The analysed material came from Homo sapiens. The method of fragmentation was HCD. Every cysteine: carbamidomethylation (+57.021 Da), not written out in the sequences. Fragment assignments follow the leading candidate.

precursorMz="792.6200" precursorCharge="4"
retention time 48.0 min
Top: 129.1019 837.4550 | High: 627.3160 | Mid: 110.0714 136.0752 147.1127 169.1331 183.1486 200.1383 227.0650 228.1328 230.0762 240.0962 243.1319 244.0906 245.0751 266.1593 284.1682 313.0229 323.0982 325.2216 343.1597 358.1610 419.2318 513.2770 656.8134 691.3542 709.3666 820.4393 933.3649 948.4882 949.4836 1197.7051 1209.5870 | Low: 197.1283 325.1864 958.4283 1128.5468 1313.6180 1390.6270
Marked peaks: 147.1127 [y1 +K], 284.1682 [y2 +H], 513.2770 [y5 +SAA], 627.3160 [y6 +N], 837.4550 [y8 +PL], 419.2318 [y8^2], 1209.5870 [y11 +DEQ], 244.0906 [b2 +DQ], 129.1019 [y1-H2O], 266.1593 [y2-H2O], 820.4393 [y8-NH3], 948.4882 [y9-NH3], 227.0650 [b2-NH3], 169.1331 [int(PV-CO)], 197.1283 [int(PV)], 200.1383 [int(LN-CO)], 228.1328 [int(LN)], 243.1319 [int(LE)], 245.0751 [int(ED)], 325.1864 [int(PLN)], 325.2216 [int(PVK)], 358.1610 [int(LED)], 110.0714 [imm. H], 136.0752 [imm. Y], 949.4836 [y9-NH3 13C]
ID: DQNNCPVKPCYLNILEDEQPLNSAAHK, good, 90%
Modifications: only the fixed ones
Elemental formula: C134H211N39O46S2
Intensity explained: 79%
Cleavages seen: 7 of 26
Protein: Pericentriolar material 1 protein (PCM1, Q15154)
Residues: 1863-1889
Organism: Homo sapiens
Precursor neutral mass: 3166.451 Da
Order taken from the database: D1-Q2, N3-E16, D17-Q19, P20-L21, S23-A25